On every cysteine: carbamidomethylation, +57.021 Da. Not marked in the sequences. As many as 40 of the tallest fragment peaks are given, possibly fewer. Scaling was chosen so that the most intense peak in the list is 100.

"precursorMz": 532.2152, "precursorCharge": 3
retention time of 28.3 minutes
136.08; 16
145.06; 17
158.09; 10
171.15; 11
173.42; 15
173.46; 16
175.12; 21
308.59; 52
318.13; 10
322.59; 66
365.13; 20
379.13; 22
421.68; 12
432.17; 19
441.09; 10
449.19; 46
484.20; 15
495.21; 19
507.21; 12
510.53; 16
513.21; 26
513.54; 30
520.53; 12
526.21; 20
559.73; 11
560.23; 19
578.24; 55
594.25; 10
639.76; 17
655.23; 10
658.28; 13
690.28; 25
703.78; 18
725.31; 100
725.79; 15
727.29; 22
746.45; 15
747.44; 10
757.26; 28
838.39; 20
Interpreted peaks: 145.06 (b2), 158.09 (y1-NH3), 175.12 (y1), 318.13 (y2-NH3), 432.17 (y3-NH3), 449.19 (y3), 484.20 (y11³⁺), 513.21 (y12³⁺), 513.54 (y12³⁺ iso1), 526.21 (precursor-H2O³⁺), 559.73 (y8²⁺), 560.23 (y4-H2O), 578.24 (y4), 639.76 (y9²⁺), 690.28 (y10²⁺), 725.31 (y5), 725.79 (y11²⁺), 757.26 (b7), 838.39 (y6)
Putative peptide: GSATCELIFENCR and a calcium ion in place of two protons (+37.947 Da), position not fixed by the fragments, probability 0.90
From protein: Acyl-CoA dehydrogenase, C-terminal domain protein (bcd2, D5RDU9) | Protein positions: 208-220 | Taxon: Fusobacterium nucleatum | Observed mass: 1593.624 Da

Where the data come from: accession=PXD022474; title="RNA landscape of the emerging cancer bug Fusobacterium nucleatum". The sample derives from Fusobacterium nucleatum subsp. nucleatum ATCC 23726. Sample details: strain: ATCC 23726. Proteins were digested with trypsin. Spectra from Orbitrap Fusion, fragmentation method HCD.